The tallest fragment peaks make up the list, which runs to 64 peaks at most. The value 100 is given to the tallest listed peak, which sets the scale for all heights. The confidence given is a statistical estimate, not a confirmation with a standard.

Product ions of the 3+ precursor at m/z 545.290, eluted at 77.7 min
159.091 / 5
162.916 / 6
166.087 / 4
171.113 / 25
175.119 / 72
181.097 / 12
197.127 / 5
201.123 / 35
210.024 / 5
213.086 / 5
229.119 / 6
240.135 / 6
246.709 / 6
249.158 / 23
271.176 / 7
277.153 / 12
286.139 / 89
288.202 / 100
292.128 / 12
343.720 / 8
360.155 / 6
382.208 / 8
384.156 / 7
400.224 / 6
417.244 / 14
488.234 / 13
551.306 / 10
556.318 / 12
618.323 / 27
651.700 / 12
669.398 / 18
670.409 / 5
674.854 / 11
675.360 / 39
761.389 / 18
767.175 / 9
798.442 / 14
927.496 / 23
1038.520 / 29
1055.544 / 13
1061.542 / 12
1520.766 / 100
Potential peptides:
1. LGDIYQEELRELR | confident
Modifications: none
Chemical formula: C71H116N20O24
Theoretical neutral mass: 1632.8471 Da
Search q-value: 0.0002
Order not shown by the fragments: Y5-E8, L9-R10
Matched peaks:
159.091 / 5 [?]
162.916 / 6 [?]
166.087 / 4 [?]
171.113 / 25 [b2]
175.119 / 72 [y1]
181.097 / 12 [?]
197.127 / 5 [?]
201.123 / 35 [internal-DI-CO]
210.024 / 5 [?]
213.086 / 5 [?]
229.119 / 6 [internal-DI]
240.135 / 6 [?]
246.709 / 6 [?]
249.158 / 23 [internal-IY-CO]
271.176 / 7 [y2-NH3]
277.153 / 12 [internal-IY]
286.139 / 89 [b3]
288.202 / 100 [y2]
292.128 / 12 [internal-YQ]
343.720 / 8 [y5²⁺]
360.155 / 6 [?]
382.208 / 8 [?]
384.156 / 7 [?]
400.224 / 6 [?]
417.244 / 14 [y3]
488.234 / 13 [?]
551.306 / 10 [?]
556.318 / 12 [y4-NH3]
618.323 / 27 [y9²⁺]
651.700 / 12 [?]
669.398 / 18 [y5-NH3]
670.409 / 5 [?]
674.854 / 11 [?]
675.360 / 39 [?]
761.389 / 18 [?]
767.175 / 9 [?]
798.442 / 14 [y6-NH3]
927.496 / 23 [?]
1038.520 / 29 [?]
1055.544 / 13 [y8-NH3]
1061.542 / 12 [?]
1520.766 / 100 [y12]

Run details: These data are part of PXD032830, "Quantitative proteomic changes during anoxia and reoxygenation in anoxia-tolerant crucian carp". The sample: organism: Carassius carassius. Digest: trypsin. Acquisition instrument: Q Exactive.